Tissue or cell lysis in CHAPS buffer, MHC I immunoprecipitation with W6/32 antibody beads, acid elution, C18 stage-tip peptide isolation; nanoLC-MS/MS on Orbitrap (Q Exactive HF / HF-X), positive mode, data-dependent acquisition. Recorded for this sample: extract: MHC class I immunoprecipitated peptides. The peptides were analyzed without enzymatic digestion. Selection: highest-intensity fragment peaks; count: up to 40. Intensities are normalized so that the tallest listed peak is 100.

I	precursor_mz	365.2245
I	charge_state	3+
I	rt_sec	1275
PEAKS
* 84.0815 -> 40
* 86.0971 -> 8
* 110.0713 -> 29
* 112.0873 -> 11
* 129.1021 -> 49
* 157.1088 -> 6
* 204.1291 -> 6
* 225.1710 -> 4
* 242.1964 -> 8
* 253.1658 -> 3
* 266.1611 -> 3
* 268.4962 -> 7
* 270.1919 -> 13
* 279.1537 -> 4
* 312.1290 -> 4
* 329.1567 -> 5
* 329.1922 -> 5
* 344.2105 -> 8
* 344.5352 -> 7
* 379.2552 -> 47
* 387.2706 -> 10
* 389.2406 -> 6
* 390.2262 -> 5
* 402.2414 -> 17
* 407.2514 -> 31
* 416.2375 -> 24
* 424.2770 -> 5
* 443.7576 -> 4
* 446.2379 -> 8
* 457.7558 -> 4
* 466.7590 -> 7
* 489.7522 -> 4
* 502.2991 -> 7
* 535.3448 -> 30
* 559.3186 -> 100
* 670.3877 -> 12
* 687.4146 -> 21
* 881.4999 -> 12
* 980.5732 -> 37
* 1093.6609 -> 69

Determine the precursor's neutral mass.
1092.652 Da, the result of (m/z minus 1.00728) times 3.

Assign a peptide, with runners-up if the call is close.
RIHKGDRVL
Conf.: confident

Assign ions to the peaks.
84.0815 -> imm K-NH3 | 86.0971 -> imm L/I | 110.0713 -> imm H | 112.0873 -> imm R-NH3 | 204.1291 -> b3++ | 242.1964 -> a2 | 253.1658 -> b2-NH3 | 266.1611 -> int(HK) | 270.1919 -> b2 | 329.1567 -> int(GDR) | 344.2105 -> y6++ | 379.2552 -> a3 | 387.2706 -> y3 | 389.2406 -> b3-H2O | 390.2262 -> b3-NH3 | 407.2514 -> b3 | 502.2991 -> y4 | 535.3448 -> b4 | 559.3186 -> y5 | 670.3877 -> y6-NH3 | 687.4146 -> y6 | 1093.6609 -> parent

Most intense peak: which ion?
m/z 559.3186 corresponds to y5, i.e. the last 5 residues (GDRVL), charge 1+.

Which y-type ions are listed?
y3, y4, y5 and y6.

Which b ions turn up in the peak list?
b2, b3 and b4.